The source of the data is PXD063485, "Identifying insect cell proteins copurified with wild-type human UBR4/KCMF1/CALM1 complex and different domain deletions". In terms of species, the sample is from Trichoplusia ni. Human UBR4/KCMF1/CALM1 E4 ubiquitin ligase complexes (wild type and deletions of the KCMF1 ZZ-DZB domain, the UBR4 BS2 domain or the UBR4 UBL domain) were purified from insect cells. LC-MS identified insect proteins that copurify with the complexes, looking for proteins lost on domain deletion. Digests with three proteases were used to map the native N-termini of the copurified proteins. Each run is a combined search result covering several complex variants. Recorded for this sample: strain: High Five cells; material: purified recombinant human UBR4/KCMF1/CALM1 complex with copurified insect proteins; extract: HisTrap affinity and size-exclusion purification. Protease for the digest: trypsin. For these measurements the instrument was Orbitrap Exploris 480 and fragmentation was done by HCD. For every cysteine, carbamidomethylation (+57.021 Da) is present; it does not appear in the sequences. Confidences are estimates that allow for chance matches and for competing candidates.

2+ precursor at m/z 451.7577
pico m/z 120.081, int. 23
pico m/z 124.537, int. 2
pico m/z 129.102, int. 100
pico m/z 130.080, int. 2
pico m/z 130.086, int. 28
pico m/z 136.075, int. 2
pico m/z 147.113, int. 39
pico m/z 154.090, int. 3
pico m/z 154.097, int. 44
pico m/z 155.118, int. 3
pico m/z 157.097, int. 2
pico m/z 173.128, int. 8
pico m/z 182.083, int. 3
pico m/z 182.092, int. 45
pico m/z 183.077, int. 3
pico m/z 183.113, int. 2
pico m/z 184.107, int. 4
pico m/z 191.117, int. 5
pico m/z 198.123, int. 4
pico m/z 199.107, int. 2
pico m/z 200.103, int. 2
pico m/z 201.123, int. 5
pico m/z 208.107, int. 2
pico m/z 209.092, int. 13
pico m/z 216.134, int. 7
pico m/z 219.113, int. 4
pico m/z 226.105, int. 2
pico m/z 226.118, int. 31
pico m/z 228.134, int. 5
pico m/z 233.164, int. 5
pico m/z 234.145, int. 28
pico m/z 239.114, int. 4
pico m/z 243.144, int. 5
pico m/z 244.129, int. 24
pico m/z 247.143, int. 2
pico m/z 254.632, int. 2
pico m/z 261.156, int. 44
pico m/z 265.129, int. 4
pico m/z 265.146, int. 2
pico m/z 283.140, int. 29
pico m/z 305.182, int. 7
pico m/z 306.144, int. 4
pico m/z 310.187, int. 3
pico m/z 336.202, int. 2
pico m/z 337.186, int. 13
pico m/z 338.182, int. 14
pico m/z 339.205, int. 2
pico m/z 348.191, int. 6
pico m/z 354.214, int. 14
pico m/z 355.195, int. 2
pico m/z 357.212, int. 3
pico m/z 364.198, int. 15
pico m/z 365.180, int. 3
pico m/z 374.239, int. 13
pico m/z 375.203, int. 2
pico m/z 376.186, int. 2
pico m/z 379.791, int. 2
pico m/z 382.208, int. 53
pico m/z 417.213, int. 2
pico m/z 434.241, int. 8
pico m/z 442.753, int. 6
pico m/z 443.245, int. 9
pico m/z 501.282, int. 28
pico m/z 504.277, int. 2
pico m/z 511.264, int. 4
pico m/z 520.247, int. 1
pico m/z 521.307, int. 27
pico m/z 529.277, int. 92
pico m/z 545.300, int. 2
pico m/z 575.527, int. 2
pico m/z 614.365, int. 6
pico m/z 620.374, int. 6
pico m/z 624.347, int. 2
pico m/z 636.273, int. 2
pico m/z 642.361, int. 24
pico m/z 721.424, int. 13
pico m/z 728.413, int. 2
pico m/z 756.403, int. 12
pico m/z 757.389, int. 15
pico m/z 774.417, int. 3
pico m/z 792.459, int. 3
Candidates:
1) QAT[Dehydrated]VFLNK - toss-up
Precursor neutral mass: 901.501 Da
Identified fragments:
immonium F	120.081
y1-H2O	129.102
y1-NH3	130.086
y1	147.113
T[Dehydrated]V-CO internal	155.118
b2-H2O	182.092
b2-NH3	183.077
T[Dehydrated]V internal	183.113
b2	200.103
LN internal	228.134
y2-H2O	243.144
y2-NH3	244.129
VF internal	247.143
y2	261.156
b3-H2O	265.129
b3	283.140
a4	354.214
y3-NH3	357.212
b4-H2O	364.198
b4-NH3	365.180
y3	374.239
FLN internal	375.203
b4	382.208
prec-H2O++	442.753
prec-NH3++	443.245
a5	501.282
y4-NH3	504.277
b5-H2O	511.264
y4	521.307
b5	529.277
a6	614.365
y5	620.374
b6-H2O	624.347
b6	642.361
a7	728.413
b7	756.403